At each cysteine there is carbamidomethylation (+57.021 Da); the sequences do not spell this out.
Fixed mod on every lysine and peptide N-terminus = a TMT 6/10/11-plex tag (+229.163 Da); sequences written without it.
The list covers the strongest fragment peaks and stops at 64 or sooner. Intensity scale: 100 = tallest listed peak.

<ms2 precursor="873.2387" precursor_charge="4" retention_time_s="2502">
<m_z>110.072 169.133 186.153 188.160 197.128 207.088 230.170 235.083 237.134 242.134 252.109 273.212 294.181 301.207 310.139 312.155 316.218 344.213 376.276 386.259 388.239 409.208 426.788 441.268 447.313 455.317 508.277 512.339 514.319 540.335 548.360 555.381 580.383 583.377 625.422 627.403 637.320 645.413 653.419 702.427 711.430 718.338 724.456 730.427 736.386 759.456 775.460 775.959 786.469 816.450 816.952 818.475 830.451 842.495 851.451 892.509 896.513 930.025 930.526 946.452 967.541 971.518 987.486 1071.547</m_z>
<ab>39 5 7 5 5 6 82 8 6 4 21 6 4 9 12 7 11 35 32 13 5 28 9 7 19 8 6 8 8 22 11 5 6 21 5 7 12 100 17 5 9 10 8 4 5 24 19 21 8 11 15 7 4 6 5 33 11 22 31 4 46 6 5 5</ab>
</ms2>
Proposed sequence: NPVIAQDPKQPPDPPVDVEVHNPTAK, probability 0.99
Precursor error: +0.6 ppm
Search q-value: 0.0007
Protein: Titin (Ttn, A2ASS6)
Organism: Mus musculus
Precursor neutral mass: 3488.926 Da
Identified fragments: {"376.28": "y1", "447.31": "y2", "548.36": "y3", "645.41": "y4", "759.46": "y5", "896.51": "y6", "816.45": "y13^2", "344.21": "b1", "441.27": "b2", "540.34": "b3", "653.42": "b4", "724.46": "b5", "967.54": "b7", "711.43": "b9^2", "775.46": "b10^2", "930.03": "b13^2", "627.40": "y4-18", "702.43": "b9-18^2", "316.22": "a1", "512.34": "a3", "625.42": "a4", "169.13": "int. PV-28", "197.13": "int. PV", "237.13": "int. VH", "252.11": "int. HN", "294.18": "int. PPV", "310.14": "int. PPD", "312.16": "int. PVD", "409.21": "int. DPPV", "455.32": "int. PK", "508.28": "int. PPVDV", "583.38": "int. PKQ", "637.32": "int. PPVDVE", "892.51": "int. PKQPPD", "110.07": "immonium H", "230.17": "cleaved tag", "775.96": "b10^2 M+1", "816.95": "y13^2 M+1", "930.53": "b13^2 M+1"}

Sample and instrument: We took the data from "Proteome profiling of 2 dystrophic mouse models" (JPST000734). Sample source (organism): Mus musculus. Sample conditions: strain: C57BL/6 background; material: tibialis anterior muscle; health: mixed: healthy and Duchenne muscular dystrophy models; multiplexed genotypes: wild type, mdx, mdx52 (3 mice each); fraction: IEF fraction 56. The digesting enzyme was trypsin. Instrument and fragmentation method: Q Exactive, HCD.